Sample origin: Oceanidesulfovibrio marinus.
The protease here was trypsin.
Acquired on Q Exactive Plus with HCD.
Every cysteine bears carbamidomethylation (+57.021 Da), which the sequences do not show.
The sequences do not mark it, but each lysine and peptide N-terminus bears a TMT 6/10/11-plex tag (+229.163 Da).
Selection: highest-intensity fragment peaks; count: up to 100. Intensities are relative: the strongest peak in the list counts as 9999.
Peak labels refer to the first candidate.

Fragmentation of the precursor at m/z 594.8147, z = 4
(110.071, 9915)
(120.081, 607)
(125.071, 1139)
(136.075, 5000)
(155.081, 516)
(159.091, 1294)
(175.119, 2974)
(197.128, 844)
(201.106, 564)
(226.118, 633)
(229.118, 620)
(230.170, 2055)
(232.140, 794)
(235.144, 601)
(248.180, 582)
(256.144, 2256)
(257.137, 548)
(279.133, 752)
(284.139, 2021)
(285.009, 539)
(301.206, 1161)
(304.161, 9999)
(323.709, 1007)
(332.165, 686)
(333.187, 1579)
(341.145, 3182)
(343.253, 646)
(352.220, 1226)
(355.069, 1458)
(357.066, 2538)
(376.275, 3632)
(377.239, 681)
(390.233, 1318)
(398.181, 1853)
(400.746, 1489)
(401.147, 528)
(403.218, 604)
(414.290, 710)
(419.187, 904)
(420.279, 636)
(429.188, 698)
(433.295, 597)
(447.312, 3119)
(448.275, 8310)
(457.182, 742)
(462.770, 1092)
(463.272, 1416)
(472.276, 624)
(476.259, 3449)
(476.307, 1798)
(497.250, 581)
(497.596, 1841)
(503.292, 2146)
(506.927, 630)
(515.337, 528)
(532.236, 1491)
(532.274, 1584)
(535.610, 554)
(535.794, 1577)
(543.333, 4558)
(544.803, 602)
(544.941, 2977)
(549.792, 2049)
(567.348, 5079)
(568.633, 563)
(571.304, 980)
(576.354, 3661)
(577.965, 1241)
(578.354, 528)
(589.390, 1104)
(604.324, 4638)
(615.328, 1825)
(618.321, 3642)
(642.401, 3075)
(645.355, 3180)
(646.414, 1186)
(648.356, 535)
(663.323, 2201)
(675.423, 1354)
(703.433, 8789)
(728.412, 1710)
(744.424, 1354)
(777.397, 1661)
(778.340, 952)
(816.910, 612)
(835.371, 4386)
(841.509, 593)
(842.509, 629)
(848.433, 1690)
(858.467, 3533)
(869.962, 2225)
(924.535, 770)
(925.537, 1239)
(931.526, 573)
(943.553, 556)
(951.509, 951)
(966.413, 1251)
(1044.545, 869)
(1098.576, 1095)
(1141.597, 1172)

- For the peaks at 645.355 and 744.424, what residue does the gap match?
  A residue mass of 99.068, that of valine (V), matches the observed gap of 99.069.

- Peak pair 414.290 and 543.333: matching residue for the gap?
  Observed difference: 129.043. Matching residue: glutamate (E). Residue mass: 129.043.

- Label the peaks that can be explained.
  110.07 -> imm. H | 120.08 -> imm. F | 159.09 -> imm. W | 175.12 -> y1 | 230.17 -> cleaved tag | 304.16 -> y2 | 343.25 -> b1 | 390.23 -> b5^2 | 398.18 -> int(PWN) | 414.29 -> b2 | 419.19 -> y3 | 457.18 -> int(HGDF) | 476.26 -> b7^2 | 497.25 -> int(PWNV) | 506.93 -> b11^3 | 515.34 -> a3 | 532.27 -> y4 | 543.33 -> b3 | 544.94 -> b12^3 | 549.79 -> b8^2 | 571.30 -> y9^2 | 577.97 -> b13^3 | 618.32 -> b9^2 | 642.40 -> b4 | 645.36 -> y5 | 744.42 -> y6 | 816.91 -> b12^2 | 858.47 -> y7 | 951.51 -> b7 | 1044.55 -> y8 | 1098.58 -> b8 | 1141.60 -> y9

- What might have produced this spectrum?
  LAEVHGDFHPWNVLIDER
Certainty: 99%
Other contenders: n/a
Probably mixed in: QAGEILTYVEAK, 3+, precursor 594.01. Ions: 376.28 -> y1 | 447.31 -> y2 | 576.35 -> y3 | 615.33 -> b4 | 675.42 -> y4 | 728.41 -> b5